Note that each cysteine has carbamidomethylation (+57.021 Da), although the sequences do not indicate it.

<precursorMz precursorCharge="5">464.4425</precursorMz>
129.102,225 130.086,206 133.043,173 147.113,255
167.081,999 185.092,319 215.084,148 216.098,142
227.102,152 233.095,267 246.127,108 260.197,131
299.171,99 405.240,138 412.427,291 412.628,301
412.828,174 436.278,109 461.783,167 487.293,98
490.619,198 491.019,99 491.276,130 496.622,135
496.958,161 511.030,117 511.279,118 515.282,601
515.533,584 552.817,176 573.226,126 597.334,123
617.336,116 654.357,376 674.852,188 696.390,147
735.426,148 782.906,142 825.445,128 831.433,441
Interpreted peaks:
- 147.113: y1+
- 260.197: y2+
- 597.334: y5+
- 299.171: y5++
- 552.817: y9++
- 617.336: y10++
- 674.852: y11++
- 654.357: y16+++
- 412.427: y17^5
- 129.102: y1-H2O+
- 130.086: y1-NH3+
- 233.095: a2+
- 412.628: y17^5 13C
- 412.828: y17^5 13C2
ID: EMPTRIELDEHRLTAEHLK (prob. 90%)
Modifications: none; Molecular formula: C99H164N30O32S; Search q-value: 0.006; Source protein: Zinc finger protein on ecdysone puffs isoform X1 (LOC113494806, A0A7E5VLA1); Residues: 298-316; Organism: Trichoplusia ni; Order taken from the database: E1-M2, T4-L8, H11-T14, A15-H17

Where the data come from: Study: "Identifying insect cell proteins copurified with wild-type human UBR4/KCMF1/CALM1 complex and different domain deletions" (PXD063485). Sample source (organism): Trichoplusia ni. Sample details: strain: High Five cells; material: purified recombinant human UBR4/KCMF1/CALM1 complex with copurified insect proteins; extract: HisTrap affinity and size-exclusion purification. Digestion: trypsin. Mass spectrometer Orbitrap Exploris 480, fragmentation HCD.